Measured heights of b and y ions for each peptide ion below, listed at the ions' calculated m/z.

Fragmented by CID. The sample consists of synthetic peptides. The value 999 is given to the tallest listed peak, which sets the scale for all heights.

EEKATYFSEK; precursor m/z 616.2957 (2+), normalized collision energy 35
{487.25, 999} y8^2,
{510.26, 250} y4,
{543.24, 500} b9^2,
{551.77, 749} y9^2,
{673.32, 250} y5,
{774.37, 749} y6,
{845.40, 749} y7

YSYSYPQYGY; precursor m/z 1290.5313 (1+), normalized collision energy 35
{627.28, 999} y5,
{790.34, 110} y6,
{877.37, 30} y7,
{889.37, 30} b7,
{1040.44, 40} y8,
{1052.44, 100} b8,
{1109.46, 60} b9

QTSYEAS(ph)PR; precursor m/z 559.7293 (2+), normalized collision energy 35
{175.12, 10} y1,
{230.11, 30} b2,
{272.17, 130} y2,
{401.66, 30} y6^2,
{439.17, 160} y3,
{445.18, 120} y7^2,
{480.21, 10} b4,
{495.70, 30} y8^2,
{510.21, 999} y4,
{609.25, 10} b5,
{639.25, 170} y5,
{802.31, 50} y6,
{889.35, 70} y7

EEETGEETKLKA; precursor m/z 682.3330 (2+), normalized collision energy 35
{259.09, 105} b2,
{331.23, 131} y3,
{388.14, 158} b3,
{409.73, 421} y7^2,
{438.25, 26} y8^2,
{459.33, 184} y4,
{489.18, 184} b4,
{517.22, 237} b9^2,
{553.29, 500} y10^2,
{560.38, 289} y5,
{573.76, 210} b10^2,
{617.81, 526} y11^2,
{637.81, 999} b11^2,
{675.25, 79} b6,
{689.42, 53} y6,
{804.29, 184} b7,
{818.46, 237} y7,
{875.48, 394} y8,
{905.34, 210} b8,
{976.53, 315} y9,
{1033.43, 263} b9,
{1105.57, 184} y10,
{1146.52, 447} b10

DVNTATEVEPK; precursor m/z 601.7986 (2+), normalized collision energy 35
{215.10, 143} b2,
{244.17, 389} y2,
{329.15, 221} b3,
{373.21, 467} y3,
{387.21, 78} y7^2,
{430.19, 350} b4,
{437.73, 26} y8^2,
{472.28, 272} y4,
{494.75, 649} y9^2,
{501.23, 363} b5,
{544.29, 182} y10^2,
{702.37, 999} y6,
{731.32, 78} b7,
{773.40, 700} y7,
{830.39, 415} b8,
{874.45, 208} y8,
{959.43, 454} b9,
{988.49, 610} y9,
{1056.48, 39} b10

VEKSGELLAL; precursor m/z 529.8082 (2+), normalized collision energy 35
{203.14, 260} y2,
{229.12, 140} b2,
{316.22, 50} y3,
{357.21, 70} b3,
{428.74, 160} b8^2,
{429.31, 100} y4,
{444.25, 10} b4,
{464.26, 999} b9^2,
{501.27, 50} b5,
{558.35, 20} y5,
{615.37, 10} y6,
{630.31, 120} b6,
{702.40, 100} y7,
{743.39, 140} b7,
{830.50, 390} y8,
{856.48, 589} b8,
{927.51, 250} b9,
{959.54, 40} y9

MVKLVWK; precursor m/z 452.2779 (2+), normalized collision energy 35
{147.11, 50} y1,
{231.12, 160} b2,
{286.19, 10} b5^2,
{333.19, 160} y2,
{337.22, 180} y5^2,
{359.21, 30} b3,
{386.76, 120} y6^2,
{432.26, 140} y3,
{472.30, 90} b4,
{545.34, 380} y4,
{571.36, 120} b5,
{673.44, 999} y5,
{757.44, 140} b6,
{772.51, 230} y6

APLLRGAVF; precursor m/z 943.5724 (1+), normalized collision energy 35
{282.18, 30} b3,
{393.21, 20} y4,
{395.27, 70} b4,
{549.31, 90} y5,
{551.37, 539} b5,
{608.39, 50} b6,
{662.40, 470} y6,
{679.42, 220} b7,
{775.48, 90} y7,
{778.49, 999} b8,
{872.54, 40} y8

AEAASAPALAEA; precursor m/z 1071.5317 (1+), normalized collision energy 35
{403.22, 10} y4,
{501.23, 30} b6,
{571.31, 999} y6,
{598.28, 20} b7,
{642.35, 160} y7,
{669.32, 40} b8,
{729.38, 90} y8,
{782.40, 360} b9,
{800.41, 50} y9,
{853.44, 270} b10,
{871.45, 70} y10,
{982.48, 679} b11

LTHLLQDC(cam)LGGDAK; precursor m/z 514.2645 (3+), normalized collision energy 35
{215.14, 20} b2,
{218.15, 100} y2,
{280.66, 40} y6^2,
{289.69, 10} b5^2,
{333.18, 40} y3,
{352.20, 50} b3,
{353.72, 80} b6^2,
{360.67, 50} y7^2,
{390.20, 90} y4,
{411.23, 130} b7^2,
{418.18, 100} y8^2,
{447.22, 999} y5,
{465.28, 110} b4,
{482.21, 270} y9^2,
{491.24, 350} b8^2,
{538.76, 200} y10^2,
{547.79, 350} b9^2,
{560.30, 370} y6,
{576.30, 130} b10^2,
{578.37, 110} b5,
{595.30, 30} y11^2,
{604.81, 30} b11^2,
{662.32, 350} b12^2,
{663.83, 70} y12^2,
{697.84, 60} b13^2,
{706.42, 110} b6,
{714.35, 20} y13^2,
{720.33, 120} y7,
{821.45, 60} b7,
{835.36, 130} y8,
{981.48, 80} b8